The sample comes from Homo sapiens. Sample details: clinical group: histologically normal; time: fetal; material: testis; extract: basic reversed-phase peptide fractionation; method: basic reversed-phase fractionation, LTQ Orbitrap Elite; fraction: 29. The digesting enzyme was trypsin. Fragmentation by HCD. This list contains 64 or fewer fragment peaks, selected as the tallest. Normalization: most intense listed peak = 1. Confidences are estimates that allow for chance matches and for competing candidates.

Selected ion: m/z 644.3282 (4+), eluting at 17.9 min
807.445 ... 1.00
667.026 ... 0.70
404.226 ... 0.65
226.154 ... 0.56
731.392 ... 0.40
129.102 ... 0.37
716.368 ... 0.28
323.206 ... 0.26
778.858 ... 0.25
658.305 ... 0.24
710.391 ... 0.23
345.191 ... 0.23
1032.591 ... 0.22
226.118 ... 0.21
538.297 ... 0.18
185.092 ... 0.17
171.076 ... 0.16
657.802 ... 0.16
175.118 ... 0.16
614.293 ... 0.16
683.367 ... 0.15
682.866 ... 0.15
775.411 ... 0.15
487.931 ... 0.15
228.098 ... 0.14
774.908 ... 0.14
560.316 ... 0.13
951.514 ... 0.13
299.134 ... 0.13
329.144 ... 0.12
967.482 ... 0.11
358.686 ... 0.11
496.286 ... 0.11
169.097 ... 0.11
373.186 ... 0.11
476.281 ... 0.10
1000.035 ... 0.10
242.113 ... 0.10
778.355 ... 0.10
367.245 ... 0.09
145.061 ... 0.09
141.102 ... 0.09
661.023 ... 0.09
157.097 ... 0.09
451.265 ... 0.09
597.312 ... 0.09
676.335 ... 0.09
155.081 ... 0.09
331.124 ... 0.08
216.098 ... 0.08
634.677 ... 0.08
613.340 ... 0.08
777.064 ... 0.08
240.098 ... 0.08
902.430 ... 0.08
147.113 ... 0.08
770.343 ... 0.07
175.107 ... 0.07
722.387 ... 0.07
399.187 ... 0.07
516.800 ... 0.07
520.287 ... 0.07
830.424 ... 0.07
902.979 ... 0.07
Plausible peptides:
  GSTTNDPPKQSPGSTSPKPPHTLSR, high
Molecular formula: C108H176N34O39
Precursor mass error: +0.1 ppm
Protein: Ribosomal RNA-processing protein 8 (RRP8, O43159)
Stretches of unproven order: G1-S2, T4-D6, K9-Q10, G13-T15, P17-K18, T22-S24
Peak identities: 145.061 = b2, 155.081 = int(PG), 157.097 = int(SP-CO), 175.118 = y1, 185.092 = int(SP), 216.098 = int(TN), 226.154 = int(PK), 228.098 = b3-H2O, 242.113 = int(SPG), 323.206 = int(PPK), 329.144 = b4-H2O, 331.124 = int(TND), 404.226 = y7^2, 451.265 = int(PPKQ), 476.281 = y4, 487.931 = y14^3, 516.800 = y9^2, 538.297 = int(PPKQS), 560.316 = y10^2, 613.340 = y5, 634.677 = y18^3, 667.026 = y19^3, 682.866 = y13^2, 683.367 = y13^2 13C, 710.391 = y6, 722.387 = y14-H2O^2, 731.392 = y14^2, 774.908 = y15^2, 775.411 = y15^2 13C, 777.064 = y22^3, 807.445 = y7, 830.424 = y16-NH3^2, 902.979 = y17^2, 951.514 = y18^2, 1000.035 = y19^2, 1032.591 = y9